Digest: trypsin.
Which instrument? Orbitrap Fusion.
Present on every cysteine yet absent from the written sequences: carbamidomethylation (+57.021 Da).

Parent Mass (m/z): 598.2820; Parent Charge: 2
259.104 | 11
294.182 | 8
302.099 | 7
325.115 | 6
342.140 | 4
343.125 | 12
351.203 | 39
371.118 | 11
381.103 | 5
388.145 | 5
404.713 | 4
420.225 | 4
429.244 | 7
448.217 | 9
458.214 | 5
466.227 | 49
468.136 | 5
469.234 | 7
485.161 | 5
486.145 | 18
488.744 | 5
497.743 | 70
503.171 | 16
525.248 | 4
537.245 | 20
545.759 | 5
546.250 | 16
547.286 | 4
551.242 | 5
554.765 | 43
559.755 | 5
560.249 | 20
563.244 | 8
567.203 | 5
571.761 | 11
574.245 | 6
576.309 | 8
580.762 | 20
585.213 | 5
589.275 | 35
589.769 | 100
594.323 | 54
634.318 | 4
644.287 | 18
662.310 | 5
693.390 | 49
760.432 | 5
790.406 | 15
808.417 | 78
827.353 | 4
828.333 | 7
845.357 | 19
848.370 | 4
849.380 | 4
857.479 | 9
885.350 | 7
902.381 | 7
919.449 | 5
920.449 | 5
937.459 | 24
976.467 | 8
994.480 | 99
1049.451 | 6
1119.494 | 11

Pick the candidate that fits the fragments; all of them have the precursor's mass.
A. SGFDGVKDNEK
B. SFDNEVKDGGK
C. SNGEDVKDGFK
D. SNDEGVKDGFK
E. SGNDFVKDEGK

SNGEDVKDGFK, labeled C. Count the b and y ions that match: 3 for A, 2 for B, 18 for C, 12 for D and 6 for E.

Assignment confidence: 99%
Fragment ions:
259.104  b3
294.182  y2
302.099  internal GED
351.203  y3
371.118  b4-NH3
388.145  b4
404.713  y7(2+)
448.217  y4-H2O
466.227  y4
469.234  y8(2+)
485.161  b5-H2O
486.145  b5-NH3
497.743  y9(2+)
503.171  b5
545.759  y10-H2O(2+)
546.250  y10-NH3(2+)
554.765  y10(2+)
576.309  y5-H2O
585.213  b6-NH3
589.275  prec-H2O(2+)
589.769  prec-NH3(2+)
594.323  y5
693.390  y6
790.406  y7-H2O
808.417  y7
827.353  b8-H2O
828.333  b8-NH3
845.357  b8
885.350  b9-NH3
902.381  b9
919.449  y8-H2O
920.449  y8-H2O M+1
937.459  y8
976.467  y9-H2O
994.480  y9
1049.451  b10